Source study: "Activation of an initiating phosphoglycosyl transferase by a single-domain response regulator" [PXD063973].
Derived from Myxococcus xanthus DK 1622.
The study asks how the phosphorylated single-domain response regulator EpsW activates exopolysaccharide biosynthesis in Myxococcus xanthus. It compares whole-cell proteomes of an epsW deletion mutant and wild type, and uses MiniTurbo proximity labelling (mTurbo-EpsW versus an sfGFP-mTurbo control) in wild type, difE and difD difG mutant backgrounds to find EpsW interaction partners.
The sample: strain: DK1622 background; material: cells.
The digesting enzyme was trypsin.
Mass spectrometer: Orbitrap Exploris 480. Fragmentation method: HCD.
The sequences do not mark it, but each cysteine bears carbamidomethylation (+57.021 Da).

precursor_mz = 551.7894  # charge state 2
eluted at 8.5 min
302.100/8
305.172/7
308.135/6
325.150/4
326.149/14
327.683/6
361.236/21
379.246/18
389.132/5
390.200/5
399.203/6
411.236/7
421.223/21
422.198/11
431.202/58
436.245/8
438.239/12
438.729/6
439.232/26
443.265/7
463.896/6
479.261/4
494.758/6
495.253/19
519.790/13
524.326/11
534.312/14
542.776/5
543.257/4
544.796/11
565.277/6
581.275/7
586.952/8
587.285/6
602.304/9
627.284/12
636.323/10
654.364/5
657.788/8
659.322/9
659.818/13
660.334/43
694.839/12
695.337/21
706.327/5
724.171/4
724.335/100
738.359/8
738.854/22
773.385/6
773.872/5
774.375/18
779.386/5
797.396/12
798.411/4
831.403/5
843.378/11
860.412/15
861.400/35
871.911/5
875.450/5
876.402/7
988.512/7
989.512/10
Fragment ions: y(6) at 724.34 | y(7) 2+ at 431.20 | y(6)-CH4SO at 660.33 | y(7) at 861.40 | b(3)-H2O at 361.24 | y(8) 2+ at 495.25 | b(3) at 379.25 | p-CH4SO 2+ at 519.79 | y(7)-CH4SO at 797.40 | y(5) at 627.28 | y(7)-H2O 2+ at 422.20 | y(7)-H2O at 843.38 | y(7)-CH4SO 2+ at 399.20 | y(6)-H2O at 706.33 | p-H2O 2+ at 542.78
Possible sequences:
* IKHPGEM(+15.99)FK (0.99)
Mods: oxidation on M7
Formula: C50H79N13O13S
Calculated mass: 1101.5641 Da
Precursor error: +0.1 ppm
Matched intensity: 46%
Bond coverage: 4 of 8
Source protein: Small ribosomal subunit protein bS1 (rpsA, Q1D5U8)
Location: 418-426
Measured neutral mass: 1101.564 Da